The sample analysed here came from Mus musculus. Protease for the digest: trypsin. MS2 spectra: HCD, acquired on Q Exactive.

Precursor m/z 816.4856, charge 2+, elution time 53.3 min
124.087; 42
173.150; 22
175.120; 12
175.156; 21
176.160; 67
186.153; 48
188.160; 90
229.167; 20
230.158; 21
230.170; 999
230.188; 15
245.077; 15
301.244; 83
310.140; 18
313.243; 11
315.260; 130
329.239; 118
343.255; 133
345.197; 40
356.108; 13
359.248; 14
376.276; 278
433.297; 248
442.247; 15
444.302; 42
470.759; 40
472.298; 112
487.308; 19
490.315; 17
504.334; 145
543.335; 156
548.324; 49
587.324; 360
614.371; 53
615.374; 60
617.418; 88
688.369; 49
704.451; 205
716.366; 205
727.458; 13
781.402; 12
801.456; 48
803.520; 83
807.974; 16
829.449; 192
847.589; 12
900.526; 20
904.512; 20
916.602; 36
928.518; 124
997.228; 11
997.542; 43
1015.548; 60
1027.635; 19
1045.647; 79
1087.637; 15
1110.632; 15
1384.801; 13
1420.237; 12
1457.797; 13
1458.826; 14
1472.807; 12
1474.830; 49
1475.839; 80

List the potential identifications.
#1 [TMT6plex]-LEDELVSLQK[TMT6plex] (confidence 0.99)

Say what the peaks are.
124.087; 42 ?
173.150; 22 ?
175.120; 12 ?
175.156; 21 ?
176.160; 67 ?
186.153; 48 ?
188.160; 90 ?
229.167; 20 ?
230.158; 21 ?
230.170; 999 cleaved tag
230.188; 15 ?
245.077; 15 ED internal
301.244; 83 ?
310.140; 18 ?
313.243; 11 ?
315.260; 130 a1+
329.239; 118 ?
343.255; 133 b1+
345.197; 40 ?
356.108; 13 ?
359.248; 14 y1-NH3+
376.276; 278 y1+
433.297; 248 ?
442.247; 15 ?
444.302; 42 a2+
470.759; 40 ?
472.298; 112 b2+
487.308; 19 y2-NH3+
490.315; 17 ?
504.334; 145 y2+
543.335; 156 ?
548.324; 49 ?
587.324; 360 b3+
614.371; 53 ?
615.374; 60 ?
617.418; 88 y3+
688.369; 49 a4+
704.451; 205 y4+
716.366; 205 b4+
727.458; 13 ?
781.402; 12 ?
801.456; 48 a5+
803.520; 83 y5+
807.974; 16 prec-NH3++
829.449; 192 b5+
847.589; 12 ?
900.526; 20 a6+
904.512; 20 ?
916.602; 36 y6+
928.518; 124 b6+
997.228; 11 ?
997.542; 43 b7-H2O+
1015.548; 60 b7+
1027.635; 19 y7-H2O+
1045.647; 79 y7+
1087.637; 15 ?
1110.632; 15 b8-H2O+
1384.801; 13 ?
1420.237; 12 ?
1457.797; 13 ?
1458.826; 14 ?
1472.807; 12 ?
1474.830; 49 ?
1475.839; 80 ?

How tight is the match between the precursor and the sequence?
The calculated m/z comes out at 816.4846, for an error of +1.2 ppm.

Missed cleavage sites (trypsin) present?
None.

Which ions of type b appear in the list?
b1, b2, b3, b4, b5, b6 and b7.

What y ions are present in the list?
y1, y2, y3, y4, y5, y6 and y7.